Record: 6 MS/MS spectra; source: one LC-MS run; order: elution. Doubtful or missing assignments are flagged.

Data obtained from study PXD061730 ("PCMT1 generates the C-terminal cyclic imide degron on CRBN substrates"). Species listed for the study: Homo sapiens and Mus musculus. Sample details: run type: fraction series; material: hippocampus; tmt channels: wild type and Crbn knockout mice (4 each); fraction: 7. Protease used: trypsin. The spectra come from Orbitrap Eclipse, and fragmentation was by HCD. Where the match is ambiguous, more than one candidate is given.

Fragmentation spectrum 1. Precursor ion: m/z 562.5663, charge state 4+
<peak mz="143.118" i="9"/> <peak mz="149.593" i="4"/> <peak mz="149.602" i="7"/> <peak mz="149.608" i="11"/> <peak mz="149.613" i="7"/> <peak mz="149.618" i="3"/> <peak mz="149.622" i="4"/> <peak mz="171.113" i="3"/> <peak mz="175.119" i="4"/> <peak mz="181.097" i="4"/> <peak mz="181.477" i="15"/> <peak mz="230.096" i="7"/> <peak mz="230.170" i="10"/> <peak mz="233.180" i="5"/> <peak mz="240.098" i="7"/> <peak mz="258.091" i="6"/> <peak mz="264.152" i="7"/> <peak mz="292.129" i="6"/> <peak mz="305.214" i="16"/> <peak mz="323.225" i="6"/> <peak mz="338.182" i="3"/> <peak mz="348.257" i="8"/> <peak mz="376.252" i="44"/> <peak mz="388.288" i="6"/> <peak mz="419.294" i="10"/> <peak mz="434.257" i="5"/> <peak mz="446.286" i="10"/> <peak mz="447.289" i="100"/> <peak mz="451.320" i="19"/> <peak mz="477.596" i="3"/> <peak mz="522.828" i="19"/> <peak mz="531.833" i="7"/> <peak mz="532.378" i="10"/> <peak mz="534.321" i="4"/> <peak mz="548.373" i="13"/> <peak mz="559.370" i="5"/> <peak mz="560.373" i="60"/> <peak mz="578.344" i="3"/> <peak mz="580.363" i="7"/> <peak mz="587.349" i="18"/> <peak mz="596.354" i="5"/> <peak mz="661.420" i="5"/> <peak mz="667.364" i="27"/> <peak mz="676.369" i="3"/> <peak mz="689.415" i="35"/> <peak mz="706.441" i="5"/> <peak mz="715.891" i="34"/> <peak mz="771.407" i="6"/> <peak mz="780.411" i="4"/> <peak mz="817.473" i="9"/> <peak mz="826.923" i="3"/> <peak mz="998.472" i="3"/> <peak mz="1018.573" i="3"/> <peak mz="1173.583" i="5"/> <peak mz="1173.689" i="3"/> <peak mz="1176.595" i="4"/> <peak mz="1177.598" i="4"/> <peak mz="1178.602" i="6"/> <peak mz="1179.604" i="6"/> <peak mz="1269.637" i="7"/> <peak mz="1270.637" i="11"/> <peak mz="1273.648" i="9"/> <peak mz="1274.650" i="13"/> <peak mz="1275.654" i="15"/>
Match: unidentified

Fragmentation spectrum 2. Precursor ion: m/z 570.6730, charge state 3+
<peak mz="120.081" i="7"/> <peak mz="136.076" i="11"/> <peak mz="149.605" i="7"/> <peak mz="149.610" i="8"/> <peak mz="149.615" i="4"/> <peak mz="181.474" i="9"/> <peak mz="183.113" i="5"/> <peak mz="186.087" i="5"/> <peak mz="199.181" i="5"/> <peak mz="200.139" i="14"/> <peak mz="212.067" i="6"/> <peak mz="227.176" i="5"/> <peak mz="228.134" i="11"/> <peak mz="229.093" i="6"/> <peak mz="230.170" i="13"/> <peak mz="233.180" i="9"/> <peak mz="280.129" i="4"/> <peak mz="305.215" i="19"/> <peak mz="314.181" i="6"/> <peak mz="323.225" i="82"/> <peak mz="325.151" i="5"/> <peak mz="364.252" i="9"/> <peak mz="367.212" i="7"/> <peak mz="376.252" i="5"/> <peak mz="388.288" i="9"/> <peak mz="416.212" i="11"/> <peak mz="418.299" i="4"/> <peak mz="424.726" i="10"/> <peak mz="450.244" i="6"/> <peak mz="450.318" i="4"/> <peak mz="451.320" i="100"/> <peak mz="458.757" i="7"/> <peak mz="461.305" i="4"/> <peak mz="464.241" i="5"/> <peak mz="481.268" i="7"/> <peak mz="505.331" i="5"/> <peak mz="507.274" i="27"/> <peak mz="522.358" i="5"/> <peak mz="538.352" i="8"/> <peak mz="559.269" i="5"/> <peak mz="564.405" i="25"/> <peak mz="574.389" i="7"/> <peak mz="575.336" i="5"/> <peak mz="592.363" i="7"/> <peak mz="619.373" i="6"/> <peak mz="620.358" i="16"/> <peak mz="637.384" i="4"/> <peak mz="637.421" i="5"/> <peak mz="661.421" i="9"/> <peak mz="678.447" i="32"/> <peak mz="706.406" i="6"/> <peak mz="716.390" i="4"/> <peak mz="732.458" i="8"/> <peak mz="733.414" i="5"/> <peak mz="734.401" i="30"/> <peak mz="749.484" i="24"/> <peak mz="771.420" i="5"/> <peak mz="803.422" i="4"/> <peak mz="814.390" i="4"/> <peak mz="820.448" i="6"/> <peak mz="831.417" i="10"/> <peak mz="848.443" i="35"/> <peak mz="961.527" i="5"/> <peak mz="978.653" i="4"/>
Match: (tmtpro)-DSLNNLANIK(tmtpro)
Est. probability: 99%
Other candidates: -
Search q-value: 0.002
Explained peaks:
451.32: y1+
564.41: y2+
678.45: y3+
749.48: y4+
507.27: b2+
620.36: b3+
734.40: b4+
848.44: b5+
961.53: b6+
661.42: y3-NH3+
732.46: y4-NH3+
716.39: b4-H2O+
831.42: b5-NH3+
592.36: a3+
706.41: a4+
820.45: a5+
186.09: internal AN
200.14: internal LN-CO
228.13: internal LN
229.09: internal NN
305.22: tag ion

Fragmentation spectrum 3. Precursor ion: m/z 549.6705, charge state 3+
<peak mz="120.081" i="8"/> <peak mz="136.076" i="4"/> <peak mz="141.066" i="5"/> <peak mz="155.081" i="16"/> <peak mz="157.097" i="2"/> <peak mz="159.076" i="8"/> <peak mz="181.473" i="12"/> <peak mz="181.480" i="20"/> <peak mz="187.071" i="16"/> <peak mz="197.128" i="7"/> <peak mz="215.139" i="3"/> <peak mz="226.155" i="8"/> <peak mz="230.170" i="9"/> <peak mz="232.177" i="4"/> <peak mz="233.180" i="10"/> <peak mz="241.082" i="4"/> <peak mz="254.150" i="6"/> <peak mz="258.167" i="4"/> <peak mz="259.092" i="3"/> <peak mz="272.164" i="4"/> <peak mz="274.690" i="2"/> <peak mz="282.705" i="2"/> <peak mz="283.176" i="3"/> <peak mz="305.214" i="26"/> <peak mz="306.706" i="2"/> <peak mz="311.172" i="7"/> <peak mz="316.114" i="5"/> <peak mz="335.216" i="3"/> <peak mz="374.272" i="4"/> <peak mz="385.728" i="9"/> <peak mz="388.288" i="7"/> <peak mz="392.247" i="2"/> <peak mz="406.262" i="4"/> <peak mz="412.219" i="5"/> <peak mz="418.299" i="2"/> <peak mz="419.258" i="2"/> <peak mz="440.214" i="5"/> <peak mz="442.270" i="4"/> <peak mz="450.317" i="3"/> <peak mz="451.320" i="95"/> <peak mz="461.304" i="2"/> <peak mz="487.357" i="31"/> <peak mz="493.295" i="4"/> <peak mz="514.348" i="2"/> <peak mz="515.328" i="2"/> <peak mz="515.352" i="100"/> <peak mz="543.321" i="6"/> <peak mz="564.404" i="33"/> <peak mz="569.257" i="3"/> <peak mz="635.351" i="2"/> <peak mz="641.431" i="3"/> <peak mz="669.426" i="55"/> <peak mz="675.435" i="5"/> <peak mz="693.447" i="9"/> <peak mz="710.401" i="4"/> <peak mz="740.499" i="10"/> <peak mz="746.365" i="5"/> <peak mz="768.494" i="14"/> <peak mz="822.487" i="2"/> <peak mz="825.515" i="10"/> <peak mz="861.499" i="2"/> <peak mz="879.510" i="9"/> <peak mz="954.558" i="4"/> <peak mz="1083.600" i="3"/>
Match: (tmtpro)-PLPGVGEELK(tmtpro)
Est. probability: 99%
Other candidates: -
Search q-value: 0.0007
Explained peaks:
451.32: y1+
564.40: y2+
282.71: y2++
693.45: y3+
822.49: y4+
879.51: y5+
515.35: b2+
669.43: b4+
768.49: b5+
825.52: b6+
954.56: b7+
1083.60: b8+
675.44: y3-H2O+
861.50: y5-H2O+
374.27: a1+
487.36: a2+
641.43: a4+
740.50: a5+
155.08: internal PG
157.10: internal GV
159.08: internal GE-CO
187.07: internal GE
241.08: internal EE-H2O
254.15: internal PGV
259.09: internal EE
311.17: internal PGVG
316.11: internal GEE
440.21: internal PGVGE
569.26: internal PGVGEE
305.21: tag ion

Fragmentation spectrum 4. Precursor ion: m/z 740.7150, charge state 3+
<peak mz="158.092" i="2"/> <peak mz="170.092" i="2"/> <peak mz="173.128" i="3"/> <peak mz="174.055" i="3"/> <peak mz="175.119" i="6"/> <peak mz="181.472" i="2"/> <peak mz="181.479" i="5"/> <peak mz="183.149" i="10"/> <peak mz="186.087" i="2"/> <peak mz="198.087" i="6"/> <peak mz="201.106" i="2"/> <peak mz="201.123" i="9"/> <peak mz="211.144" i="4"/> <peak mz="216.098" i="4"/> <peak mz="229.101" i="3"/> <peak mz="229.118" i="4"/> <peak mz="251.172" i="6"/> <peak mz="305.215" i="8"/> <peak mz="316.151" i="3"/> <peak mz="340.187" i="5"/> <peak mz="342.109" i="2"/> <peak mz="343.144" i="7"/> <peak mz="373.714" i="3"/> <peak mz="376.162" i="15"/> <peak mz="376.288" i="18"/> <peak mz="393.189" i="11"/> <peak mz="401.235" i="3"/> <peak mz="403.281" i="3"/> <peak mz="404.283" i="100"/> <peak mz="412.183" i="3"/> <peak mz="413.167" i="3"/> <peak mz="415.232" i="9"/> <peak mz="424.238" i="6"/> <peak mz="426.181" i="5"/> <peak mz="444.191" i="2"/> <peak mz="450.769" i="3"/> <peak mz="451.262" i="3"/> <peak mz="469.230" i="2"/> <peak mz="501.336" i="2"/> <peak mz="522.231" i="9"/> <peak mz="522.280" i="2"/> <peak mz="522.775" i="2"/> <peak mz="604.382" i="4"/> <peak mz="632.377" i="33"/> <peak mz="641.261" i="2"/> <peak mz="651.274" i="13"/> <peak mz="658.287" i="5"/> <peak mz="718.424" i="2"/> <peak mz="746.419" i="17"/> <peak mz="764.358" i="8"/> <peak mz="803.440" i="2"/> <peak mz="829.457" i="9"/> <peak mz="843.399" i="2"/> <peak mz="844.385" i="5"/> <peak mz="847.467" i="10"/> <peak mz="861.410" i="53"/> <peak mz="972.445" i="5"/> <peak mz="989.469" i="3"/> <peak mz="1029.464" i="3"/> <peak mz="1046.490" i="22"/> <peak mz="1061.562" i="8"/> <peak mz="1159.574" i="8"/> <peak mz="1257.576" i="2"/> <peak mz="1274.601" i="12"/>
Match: (tmtpro)-VPMNTVDLGQPIEEW(diox)R
Est. probability: 90%
Other candidates: -
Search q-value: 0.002
Explained peaks:
175.12: y1+
393.19: y2+
522.23: y3+
651.27: y4+
764.36: y5+
861.41: y6+
989.47: y7+
1046.49: y8+
1159.57: y9+
1274.60: y10+
404.28: b1+
501.34: b2+
632.38: b3+
746.42: b4+
847.47: b5+
1061.56: b7+
158.09: y1-NH3+
376.16: y2-NH3+
843.40: y6-H2O+
844.39: y6-NH3+
972.45: y7-NH3+
1029.46: y8-NH3+
1257.58: y10-NH3+
829.46: b5-H2O+
376.29: a1+
604.38: a3+
718.42: a4+
173.13: internal TV-CO
183.15: internal PI-CO
186.09: internal GQ
198.09: internal NT-H2O
201.11: internal PM-CO
201.12: internal TV
211.14: internal PI
216.10: internal NT
229.10: internal PM
229.12: internal DL
316.15: internal TVD
340.19: internal PIE
343.14: internal PMN
444.19: internal PMNT
469.23: internal PIEE
658.29: internal PMNTVD
305.22: tag ion

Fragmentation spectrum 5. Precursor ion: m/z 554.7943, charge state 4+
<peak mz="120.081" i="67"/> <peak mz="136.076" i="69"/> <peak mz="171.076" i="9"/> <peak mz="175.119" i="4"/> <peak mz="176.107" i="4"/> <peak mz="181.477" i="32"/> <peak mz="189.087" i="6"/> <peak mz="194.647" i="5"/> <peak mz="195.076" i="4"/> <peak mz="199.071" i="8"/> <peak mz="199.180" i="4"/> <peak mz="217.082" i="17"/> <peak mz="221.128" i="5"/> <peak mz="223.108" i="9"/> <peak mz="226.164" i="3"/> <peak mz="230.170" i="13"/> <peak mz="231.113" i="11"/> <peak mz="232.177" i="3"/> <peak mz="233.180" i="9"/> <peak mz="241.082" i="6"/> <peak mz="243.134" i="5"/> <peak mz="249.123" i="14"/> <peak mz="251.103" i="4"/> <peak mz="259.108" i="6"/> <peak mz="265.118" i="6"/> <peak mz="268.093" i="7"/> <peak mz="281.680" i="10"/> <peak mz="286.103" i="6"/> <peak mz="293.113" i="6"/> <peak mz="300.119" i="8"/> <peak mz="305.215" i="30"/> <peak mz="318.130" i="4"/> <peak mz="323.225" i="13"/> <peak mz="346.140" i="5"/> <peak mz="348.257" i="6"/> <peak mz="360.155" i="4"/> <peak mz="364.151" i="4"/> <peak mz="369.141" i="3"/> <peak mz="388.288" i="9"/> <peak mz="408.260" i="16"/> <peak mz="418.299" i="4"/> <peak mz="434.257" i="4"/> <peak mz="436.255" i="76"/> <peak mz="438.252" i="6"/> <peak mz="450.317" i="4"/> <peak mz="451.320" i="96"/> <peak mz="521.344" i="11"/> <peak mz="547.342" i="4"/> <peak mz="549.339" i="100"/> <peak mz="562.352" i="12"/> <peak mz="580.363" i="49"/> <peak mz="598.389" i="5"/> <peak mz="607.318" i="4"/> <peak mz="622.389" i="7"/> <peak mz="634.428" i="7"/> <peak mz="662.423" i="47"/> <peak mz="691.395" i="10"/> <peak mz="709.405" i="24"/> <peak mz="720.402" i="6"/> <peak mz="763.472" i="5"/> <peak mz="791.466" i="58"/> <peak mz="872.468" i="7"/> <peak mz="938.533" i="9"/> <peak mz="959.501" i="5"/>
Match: (tmtpro)-MLLEFTDTSYEEK(tmtpro) as its M+2 isotope
Est. probability: 99%
Other candidates: -
Explained peaks:
451.32: y1+
226.16: y1++
580.36: y2+
709.41: y3+
872.47: y4+
959.50: y5+
436.26: b1+
549.34: b2+
662.42: b3+
791.47: b4+
938.53: b5+
562.35: y2-H2O+
281.68: y2-H2O++
691.40: y3-H2O+
408.26: a1+
521.34: a2+
634.43: a3+
763.47: a4+
171.08: internal TS-H2O
189.09: internal TS
199.07: internal TD-H2O
217.08: internal TD
221.13: internal FT-CO
223.11: internal SY-CO
231.11: internal FT-H2O
243.13: internal LE
249.12: internal FT
251.10: internal SY
265.12: internal YE-CO
293.11: internal YE
300.12: internal TDT-H2O
318.13: internal TDT
346.14: internal FTD-H2O
364.15: internal FTD
120.08: imm. F
136.08: imm. Y
305.22: tag ion

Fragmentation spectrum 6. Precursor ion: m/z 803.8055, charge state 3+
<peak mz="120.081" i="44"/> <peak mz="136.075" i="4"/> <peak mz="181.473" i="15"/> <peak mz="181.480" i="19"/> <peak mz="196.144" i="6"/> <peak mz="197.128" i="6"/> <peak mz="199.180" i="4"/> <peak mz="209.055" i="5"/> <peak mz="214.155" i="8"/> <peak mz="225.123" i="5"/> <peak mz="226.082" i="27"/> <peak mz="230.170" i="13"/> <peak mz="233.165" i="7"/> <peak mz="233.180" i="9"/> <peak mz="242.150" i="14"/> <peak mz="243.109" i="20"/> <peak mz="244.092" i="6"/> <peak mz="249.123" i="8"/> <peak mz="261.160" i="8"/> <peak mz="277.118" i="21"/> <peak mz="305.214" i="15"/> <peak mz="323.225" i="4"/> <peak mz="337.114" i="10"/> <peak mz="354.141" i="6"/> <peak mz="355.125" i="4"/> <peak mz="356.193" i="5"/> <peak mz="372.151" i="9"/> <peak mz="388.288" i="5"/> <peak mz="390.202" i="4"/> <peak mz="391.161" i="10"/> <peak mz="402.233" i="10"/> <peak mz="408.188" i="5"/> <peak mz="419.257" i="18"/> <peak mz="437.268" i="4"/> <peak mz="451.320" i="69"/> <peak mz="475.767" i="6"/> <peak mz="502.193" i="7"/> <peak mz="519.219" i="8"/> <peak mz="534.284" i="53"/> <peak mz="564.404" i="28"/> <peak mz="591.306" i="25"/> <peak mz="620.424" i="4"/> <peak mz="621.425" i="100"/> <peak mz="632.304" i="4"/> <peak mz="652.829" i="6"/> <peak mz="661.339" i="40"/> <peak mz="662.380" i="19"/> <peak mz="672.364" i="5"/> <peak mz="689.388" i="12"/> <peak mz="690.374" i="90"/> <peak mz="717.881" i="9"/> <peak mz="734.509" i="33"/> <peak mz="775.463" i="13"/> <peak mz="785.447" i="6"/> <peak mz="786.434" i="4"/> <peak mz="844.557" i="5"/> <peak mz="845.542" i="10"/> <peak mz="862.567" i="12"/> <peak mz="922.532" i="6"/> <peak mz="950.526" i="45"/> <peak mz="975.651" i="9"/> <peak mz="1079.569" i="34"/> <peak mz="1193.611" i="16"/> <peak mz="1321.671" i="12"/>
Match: (tmtpro)-NN(deam)GVLFENQLLQIGLK(tmtpro)
Est. probability: 98%
Other candidates: -
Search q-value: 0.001
Explained peaks:
451.32: y1+
564.40: y2+
621.43: y3+
734.51: y4+
862.57: y5+
975.65: y6+
419.26: b1+
534.28: b2+
591.31: b3+
690.37: b4+
950.53: b6+
1079.57: b7+
1193.61: b8+
1321.67: b9+
845.54: y5-NH3+
672.36: b4-H2O+
785.45: b5-H2O+
786.43: b5-NH3+
662.38: a4+
922.53: a6+
214.16: internal QL-CO
226.08: internal EN-H2O
233.17: internal LF-CO
242.15: internal QL
243.11: internal NQ
244.09: internal EN
249.12: internal FE-CO
261.16: internal LF
277.12: internal FE
354.14: internal ENQ-H2O
356.19: internal NQL
372.15: internal ENQ
390.20: internal LFE
391.16: internal FEN
519.22: internal FENQ
120.08: imm. F
305.21: tag ion